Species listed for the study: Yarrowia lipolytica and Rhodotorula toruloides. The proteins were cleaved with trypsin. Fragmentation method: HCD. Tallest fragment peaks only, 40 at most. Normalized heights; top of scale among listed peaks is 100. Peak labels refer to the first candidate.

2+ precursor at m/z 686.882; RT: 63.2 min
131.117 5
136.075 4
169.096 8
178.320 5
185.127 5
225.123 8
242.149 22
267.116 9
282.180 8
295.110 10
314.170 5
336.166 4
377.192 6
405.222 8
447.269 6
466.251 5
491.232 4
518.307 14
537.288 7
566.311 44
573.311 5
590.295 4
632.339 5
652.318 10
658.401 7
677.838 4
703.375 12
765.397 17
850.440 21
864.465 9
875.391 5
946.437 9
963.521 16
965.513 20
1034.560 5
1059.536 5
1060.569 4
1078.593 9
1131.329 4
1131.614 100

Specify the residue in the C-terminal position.
That is arginine (R).

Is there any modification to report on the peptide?
No modifications to list.

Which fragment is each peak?
y(6) at 632.339 | y(7) +A at 703.375 | y(8) +F at 850.440 | y(9) +L at 963.521 | y(10) +A at 1034.560 | y(11) +P at 1131.614 | y(11)++ at 566.311 | b(2) +IQ at 242.149 | b(2)-NH3 at 225.123 | internal PA at 169.096 | internal AL at 185.127 | internal PAL at 282.180

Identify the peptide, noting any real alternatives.
1. IQPALFATAEGVR (0.99)
Further peaks fit a co-eluting peptide: YMITVIDAPGHR (2+, m/z 686.85): b(2) at 295.110 | y(4) at 466.251 | y(5) at 537.288 | y(6) at 652.318 | y(7) at 765.397 | y(8) at 864.465 | y(9) at 965.513 | y(10) at 1078.593